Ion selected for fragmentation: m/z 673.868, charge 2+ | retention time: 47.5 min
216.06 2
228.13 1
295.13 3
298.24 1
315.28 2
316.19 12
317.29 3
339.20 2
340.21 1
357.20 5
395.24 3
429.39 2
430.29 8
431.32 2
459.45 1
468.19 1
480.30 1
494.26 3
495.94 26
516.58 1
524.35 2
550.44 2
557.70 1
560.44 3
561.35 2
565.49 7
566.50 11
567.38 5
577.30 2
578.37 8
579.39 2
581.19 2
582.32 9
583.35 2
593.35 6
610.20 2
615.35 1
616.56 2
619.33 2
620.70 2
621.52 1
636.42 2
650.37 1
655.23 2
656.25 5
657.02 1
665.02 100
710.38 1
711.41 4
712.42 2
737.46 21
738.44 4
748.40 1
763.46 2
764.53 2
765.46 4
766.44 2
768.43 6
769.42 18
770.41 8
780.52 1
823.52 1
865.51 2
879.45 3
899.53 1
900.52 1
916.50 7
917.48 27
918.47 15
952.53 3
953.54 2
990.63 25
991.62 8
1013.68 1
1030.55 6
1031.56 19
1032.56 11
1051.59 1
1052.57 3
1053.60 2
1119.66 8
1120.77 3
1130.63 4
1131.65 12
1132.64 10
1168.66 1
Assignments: y3 = 317.29, y5 = 567.38, y7 = 737.46, y10 = 990.63, y10^2 = 495.94, y11 = 1119.66, y11^2 = 560.44, b3 = 357.20, b10 = 1030.55, b3-18 = 339.20, b5-17 = 494.26, b6-17 = 593.35, a6 = 582.32, parent-18^2 = 665.02, y7 isotope = 738.44, y10 isotope = 991.62, y11 isotope = 1120.77
Sequence: QVEPGVGISYGLK - confident
Bond coverage: 5 of 12 | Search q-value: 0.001 | Taxon: Clostridioides difficile | Neutral mass: 1345.721 Da | Order not shown by the fragments: Q1-V2, P4-V6, G7-I8, S9-Y10, G11-K13

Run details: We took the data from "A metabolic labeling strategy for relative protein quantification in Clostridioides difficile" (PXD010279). The sample derives from Clostridioides difficile 630. The study establishes 15N metabolic labeling for relative protein quantification in Clostridioides difficile 630Δerm. Cytosolic proteomes of cells grown in complex medium (BHI) and two minimal media (CDMM, CDCM), harvested in late exponential and early stationary phase in biological triplicates, were spiked with a 15N-labelled heavy standard and compared with label-free quantification (NSAF, LFQ). The sample: strain: 630Δerm; material: cells; extract: cytosolic protein fraction; medium: brain heart infusion (BHI) complex medium; time: late exponential phase; internal standard: 15N-labelled cells grown on 15N-CDCM. Enzyme: trypsin. Precursors were fragmented using CID; instrument: LTQ Orbitrap Velos. Fragment masses are of low resolution, good to about 0.5 m/z.